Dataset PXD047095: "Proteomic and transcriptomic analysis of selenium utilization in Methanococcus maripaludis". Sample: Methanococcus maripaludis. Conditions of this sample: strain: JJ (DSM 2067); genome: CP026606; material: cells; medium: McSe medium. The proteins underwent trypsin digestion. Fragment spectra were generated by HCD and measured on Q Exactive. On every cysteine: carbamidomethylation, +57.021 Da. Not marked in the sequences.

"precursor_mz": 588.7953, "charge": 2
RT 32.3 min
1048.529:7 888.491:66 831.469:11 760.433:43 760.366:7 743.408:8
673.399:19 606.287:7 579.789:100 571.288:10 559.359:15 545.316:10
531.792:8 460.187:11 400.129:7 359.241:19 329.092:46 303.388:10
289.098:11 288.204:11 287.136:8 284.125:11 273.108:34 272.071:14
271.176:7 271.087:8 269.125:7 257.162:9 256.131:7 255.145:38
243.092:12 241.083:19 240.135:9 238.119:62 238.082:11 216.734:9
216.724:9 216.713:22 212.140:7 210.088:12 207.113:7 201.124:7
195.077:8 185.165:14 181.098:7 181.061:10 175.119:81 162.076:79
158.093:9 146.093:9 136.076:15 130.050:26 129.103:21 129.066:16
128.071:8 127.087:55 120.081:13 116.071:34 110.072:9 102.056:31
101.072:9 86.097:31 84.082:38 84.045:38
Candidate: QCGASNSLAIR
Confidence: 99%
Modifications: only the fixed ones
Formula: C46H81N17O17S
Precursor error: +3.7 ppm
Matched intensity: 43%
Bonds covered: 9 of 10
Neutral mass: 1175.576 Da
Termini: one end was not made by the enzyme
Order not shown by the fragments: S7-L8
What each peak is:
  579.789 p-H2O 2+
  175.119 y1
  888.491 y9
  329.092 b3-NH3
  760.433 y7
  84.045 imm(Q-NH3)
  86.097 imm(L/I)
  673.399 y6
  359.241 y3
  559.359 y5
  272.071 b2-NH3
  831.469 y8
  289.098 b2
  288.204 y2
  101.072 a1
  158.093 y1-NH3
  271.087 b2-H2O
  743.408 y7-NH3
  1048.529 y10
  271.176 y2-NH3
  400.129 b4-NH3